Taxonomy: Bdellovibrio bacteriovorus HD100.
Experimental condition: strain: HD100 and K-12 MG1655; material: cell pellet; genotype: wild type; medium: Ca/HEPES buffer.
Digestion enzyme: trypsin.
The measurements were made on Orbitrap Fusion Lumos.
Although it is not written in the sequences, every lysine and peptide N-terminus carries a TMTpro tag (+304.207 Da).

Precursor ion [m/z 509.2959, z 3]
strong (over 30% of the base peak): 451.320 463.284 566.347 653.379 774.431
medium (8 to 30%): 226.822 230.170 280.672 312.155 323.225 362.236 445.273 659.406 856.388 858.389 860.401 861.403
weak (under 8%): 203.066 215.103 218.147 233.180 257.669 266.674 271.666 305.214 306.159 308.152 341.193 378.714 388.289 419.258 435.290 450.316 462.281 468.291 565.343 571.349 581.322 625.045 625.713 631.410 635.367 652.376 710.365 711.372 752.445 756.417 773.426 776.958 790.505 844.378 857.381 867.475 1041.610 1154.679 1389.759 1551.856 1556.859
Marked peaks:
451.320	y(1) +K
566.347	y(2) +D
653.379	y(3) +S
752.445	y(4) +V
867.475	y(5) +D
362.236	b(1) +G
463.284	b(2) +T
659.406	b(4) +PV
774.431	b(5) +D
635.367	y(3)-H2O
445.273	b(2)-H2O
756.417	b(5)-H2O
435.290	a(2)
631.410	a(4)
203.066	int(SD)
215.103	int(VD)
312.155	int(PVD)
305.214	tag ion
Candidates, best first:
1. GTPVDVSDK (very high, 99%)
Calculated monoisotopic mass: 1524.8645 Da; Explained intensity: 68%; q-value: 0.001